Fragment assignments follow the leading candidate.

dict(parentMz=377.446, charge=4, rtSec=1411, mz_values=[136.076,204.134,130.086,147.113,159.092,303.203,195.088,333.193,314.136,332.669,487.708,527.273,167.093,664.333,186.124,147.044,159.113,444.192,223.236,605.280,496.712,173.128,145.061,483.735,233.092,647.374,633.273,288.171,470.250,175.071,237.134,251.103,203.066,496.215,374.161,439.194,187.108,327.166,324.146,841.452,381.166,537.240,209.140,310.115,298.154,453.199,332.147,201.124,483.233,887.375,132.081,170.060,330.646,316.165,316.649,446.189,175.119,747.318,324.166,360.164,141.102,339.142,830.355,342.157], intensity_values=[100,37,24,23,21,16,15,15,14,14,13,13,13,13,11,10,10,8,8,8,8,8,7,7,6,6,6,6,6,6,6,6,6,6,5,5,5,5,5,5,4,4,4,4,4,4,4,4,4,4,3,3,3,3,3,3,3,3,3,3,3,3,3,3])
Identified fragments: 147.113 [y(1) +K], 204.134 [y(2) +G], 303.203 [y(3) +V], 647.374 [y(7)], 841.452 [y(8) +H(+57.02)], 201.124 [b(2) +LS], 130.086 [y(1)-NH3], 186.124 [y(2)-H2O], 187.108 [y(2)-NH3], 173.128 [a(2)], 310.115 [internal GDH], 339.142 [internal H(+57.02)SG]
Suggested sequence: LSGGDHVH(+57.02)SGTVVGK, very low, 35%
Measured neutral mass: 1505.755 Da

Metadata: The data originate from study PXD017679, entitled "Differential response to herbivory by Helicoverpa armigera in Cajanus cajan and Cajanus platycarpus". The sample originates from Cajanus cajan. Sample conditions: material: leaf. Digest: trypsin. Instrument used: Q Exactive HF.